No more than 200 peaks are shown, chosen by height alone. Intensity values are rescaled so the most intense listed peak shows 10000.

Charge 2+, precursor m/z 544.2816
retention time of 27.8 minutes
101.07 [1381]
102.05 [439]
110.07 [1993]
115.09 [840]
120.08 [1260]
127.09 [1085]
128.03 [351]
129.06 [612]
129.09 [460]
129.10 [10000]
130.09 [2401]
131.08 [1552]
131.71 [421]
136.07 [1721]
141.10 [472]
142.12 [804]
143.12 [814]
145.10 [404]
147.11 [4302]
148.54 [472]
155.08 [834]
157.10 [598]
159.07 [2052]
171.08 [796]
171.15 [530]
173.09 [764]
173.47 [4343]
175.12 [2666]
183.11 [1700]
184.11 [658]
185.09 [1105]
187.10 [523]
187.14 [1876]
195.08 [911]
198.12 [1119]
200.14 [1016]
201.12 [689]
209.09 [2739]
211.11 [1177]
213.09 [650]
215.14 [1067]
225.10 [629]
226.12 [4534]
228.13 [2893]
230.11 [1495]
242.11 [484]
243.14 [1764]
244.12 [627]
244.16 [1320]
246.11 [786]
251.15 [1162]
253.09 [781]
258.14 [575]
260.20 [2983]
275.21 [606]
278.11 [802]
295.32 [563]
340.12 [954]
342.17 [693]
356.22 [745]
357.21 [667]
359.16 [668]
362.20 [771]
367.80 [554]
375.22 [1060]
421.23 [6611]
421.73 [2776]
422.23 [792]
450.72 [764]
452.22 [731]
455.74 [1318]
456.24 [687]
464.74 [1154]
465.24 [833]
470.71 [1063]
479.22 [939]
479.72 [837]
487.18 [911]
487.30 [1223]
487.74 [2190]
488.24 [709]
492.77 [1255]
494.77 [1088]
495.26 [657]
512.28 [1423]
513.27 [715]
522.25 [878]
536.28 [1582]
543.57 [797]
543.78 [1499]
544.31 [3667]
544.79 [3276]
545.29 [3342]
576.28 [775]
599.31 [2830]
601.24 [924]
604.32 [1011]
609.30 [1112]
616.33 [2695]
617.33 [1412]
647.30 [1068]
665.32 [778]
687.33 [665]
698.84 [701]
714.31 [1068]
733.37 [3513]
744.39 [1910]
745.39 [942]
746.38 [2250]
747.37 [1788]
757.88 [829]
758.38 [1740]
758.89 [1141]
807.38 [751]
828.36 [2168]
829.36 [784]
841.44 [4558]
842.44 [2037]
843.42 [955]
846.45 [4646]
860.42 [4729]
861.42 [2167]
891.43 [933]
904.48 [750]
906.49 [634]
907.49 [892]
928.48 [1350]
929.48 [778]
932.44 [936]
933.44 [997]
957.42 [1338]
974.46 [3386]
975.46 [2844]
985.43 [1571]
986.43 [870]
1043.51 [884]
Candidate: INNFSHDIK (99%)
Modified residues: none
Matched intensity: 29%
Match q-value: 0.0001
Precursor neutral mass: 1086.549 Da
Peak labels:
m/z 110.07: Imm-H
m/z 120.08: Imm-F
m/z 129.10: y1-H2O
m/z 130.09: y1-NH3
m/z 147.11: y1
m/z 200.14: a2
m/z 211.11: b2-NH3
m/z 228.13: b2
m/z 260.20: y2
m/z 340.12: int(SHD)
m/z 342.17: b3
m/z 357.21: y3-H2O
m/z 375.22: y3
m/z 479.22: y8-NH3 2+
m/z 479.72: y8-NH3 2+ iso1
m/z 487.74: y8 2+
m/z 488.24: y8 2+ iso1
m/z 512.28: y4
m/z 599.31: y5
m/z 746.38: y6
m/z 828.36: b7
m/z 829.36: b7 iso1
m/z 860.42: y7
m/z 861.42: y7 iso1
m/z 974.46: y8
m/z 975.46: y8 iso1
Likely interfering peptide: NKLEELTNK/2 at m/z 544.80, with b2 243.14, b3 356.22, y3 362.20, y6 733.37, y7 846.45

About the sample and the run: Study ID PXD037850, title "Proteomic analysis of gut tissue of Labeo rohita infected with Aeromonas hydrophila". The sample originates from Labeo rohita. The digest was prepared with trypsin. The instrument in this experiment was Orbitrap Fusion; ions were fragmented by HCD.